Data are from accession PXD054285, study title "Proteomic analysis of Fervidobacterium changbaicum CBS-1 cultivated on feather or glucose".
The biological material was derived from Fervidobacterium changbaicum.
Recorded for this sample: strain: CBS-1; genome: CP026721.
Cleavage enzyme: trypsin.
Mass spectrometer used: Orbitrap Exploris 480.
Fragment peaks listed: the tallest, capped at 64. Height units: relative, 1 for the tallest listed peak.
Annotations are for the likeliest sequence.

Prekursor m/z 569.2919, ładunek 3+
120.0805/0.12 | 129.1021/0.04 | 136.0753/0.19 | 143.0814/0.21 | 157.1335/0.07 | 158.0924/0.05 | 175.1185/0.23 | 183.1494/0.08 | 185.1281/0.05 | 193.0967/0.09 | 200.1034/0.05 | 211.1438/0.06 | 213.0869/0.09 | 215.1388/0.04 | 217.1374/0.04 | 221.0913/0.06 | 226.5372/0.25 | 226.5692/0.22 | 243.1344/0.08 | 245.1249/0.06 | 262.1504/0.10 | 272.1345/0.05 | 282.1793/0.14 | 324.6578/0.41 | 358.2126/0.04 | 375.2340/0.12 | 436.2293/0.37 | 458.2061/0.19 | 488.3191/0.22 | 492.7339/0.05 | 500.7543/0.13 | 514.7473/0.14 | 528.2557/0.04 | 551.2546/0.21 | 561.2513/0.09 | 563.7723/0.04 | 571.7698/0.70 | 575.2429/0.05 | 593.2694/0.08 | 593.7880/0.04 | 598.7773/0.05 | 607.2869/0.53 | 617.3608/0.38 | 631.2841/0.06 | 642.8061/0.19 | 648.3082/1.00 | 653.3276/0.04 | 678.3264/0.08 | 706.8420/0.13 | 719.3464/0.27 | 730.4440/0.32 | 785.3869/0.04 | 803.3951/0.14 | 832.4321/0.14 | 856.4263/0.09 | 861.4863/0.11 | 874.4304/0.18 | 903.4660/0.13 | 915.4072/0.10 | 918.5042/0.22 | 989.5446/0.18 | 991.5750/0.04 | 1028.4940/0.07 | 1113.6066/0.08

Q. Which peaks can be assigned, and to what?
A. 175.1185 -> y1 | 436.2293 -> y3 | 551.2546 -> y4 | 648.3082 -> y5 | 324.6578 -> y5++ | 719.3464 -> y6 | 832.4321 -> y7 | 903.4660 -> y8 | 1113.6066 -> y10 | 143.0814 -> b2 | 200.1034 -> b3 | 803.3951 -> b8 | 874.4304 -> b9 | 158.0924 -> y1-NH3 | 272.1345 -> y2-NH3 | 631.2841 -> y5-NH3 | 575.2429 -> b6-H2O | 785.3869 -> b8-H2O | 856.4263 -> b9-H2O | 157.1335 -> internal-LA-CO | 183.1494 -> internal-PL-CO | 185.1281 -> internal-LA | 193.0967 -> internal-GY-CO | 211.1438 -> internal-PL | 213.0869 -> internal-PD | 221.0913 -> internal-GY | 282.1793 -> internal-PLA | 120.0805 -> immonium F | 136.0753 -> immonium Y

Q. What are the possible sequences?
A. AAGYETPLALAPDFNR (high)

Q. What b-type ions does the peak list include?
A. b2, b3, b8 and b9.

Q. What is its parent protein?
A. ABC transporter substrate-binding protein (CBS1_05495, A0ABX5QRX1), residues 175 to 190.